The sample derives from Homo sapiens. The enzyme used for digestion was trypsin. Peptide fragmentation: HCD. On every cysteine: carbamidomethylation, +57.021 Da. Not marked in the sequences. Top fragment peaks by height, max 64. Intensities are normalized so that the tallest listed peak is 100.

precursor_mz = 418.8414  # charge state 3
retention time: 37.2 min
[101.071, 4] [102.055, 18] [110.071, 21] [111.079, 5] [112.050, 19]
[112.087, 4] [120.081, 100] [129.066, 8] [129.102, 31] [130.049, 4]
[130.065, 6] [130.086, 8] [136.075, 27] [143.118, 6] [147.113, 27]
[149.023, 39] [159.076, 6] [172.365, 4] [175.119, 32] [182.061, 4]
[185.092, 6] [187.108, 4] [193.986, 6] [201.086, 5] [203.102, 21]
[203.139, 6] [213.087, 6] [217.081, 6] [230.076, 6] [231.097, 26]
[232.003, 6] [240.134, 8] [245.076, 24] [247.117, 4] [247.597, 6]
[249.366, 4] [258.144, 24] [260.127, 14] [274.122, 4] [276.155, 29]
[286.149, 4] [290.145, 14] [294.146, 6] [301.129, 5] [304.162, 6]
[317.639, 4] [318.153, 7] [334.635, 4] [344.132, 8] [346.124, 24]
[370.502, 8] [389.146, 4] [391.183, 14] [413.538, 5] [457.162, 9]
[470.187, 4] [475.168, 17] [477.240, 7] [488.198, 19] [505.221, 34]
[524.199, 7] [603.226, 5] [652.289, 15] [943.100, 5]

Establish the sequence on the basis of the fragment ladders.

Precursor neutral mass is 1253.502 Da (m/z 418.8414, charge state 3+).

y series (read from the C-terminus; start 19.018, water plus a proton):
y1 147.113: +128.095 = K
y2 276.155: +129.042 = E
y3 391.183: +115.028 = D
y4 505.221: +114.038 = N
y5 652.289: +147.068 = F
The last y ion falls 602.22 short of MH+, which corresponds to residues not identified by this step

b-ion ladder, read starting at the N-terminus, from a single proton (1.007):
b2 231.097: +230.090 = possibly E + T, or M + V (order not shown)
b3 346.124: +115.027 = D
b4 475.168: +129.044 = E
b5 603.226: +128.058 = Q

Together the steps give [230.090 Da]DEQFNDEK, with each open stretch written as its mass.

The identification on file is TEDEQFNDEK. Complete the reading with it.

230.090: TE, 230.090 by calculation
The whole peptide comes to 1253.505 Da, against 1253.502 measured.

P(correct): 0.99
Identified fragments: [(101.07, "imm. Q"), (102.06, "imm. E"), (120.08, "imm. F"), (129.10, "y1-H2O"), (130.09, "y1-NH3"), (147.11, "y1"), (203.10, "a2"), (213.09, "b2-H2O"), (217.08, "int ED-CO"), (230.08, "int ND"), (231.10, "b2"), (245.08, "int ED"), (258.14, "y2-H2O"), (276.16, "y2"), (317.64, "y5-H2O++"), (346.12, "b3"), (391.18, "y3"), (457.16, "b4-H2O"), (475.17, "b4"), (488.20, "y4-NH3"), (505.22, "y4"), (603.23, "b5"), (652.29, "y5")]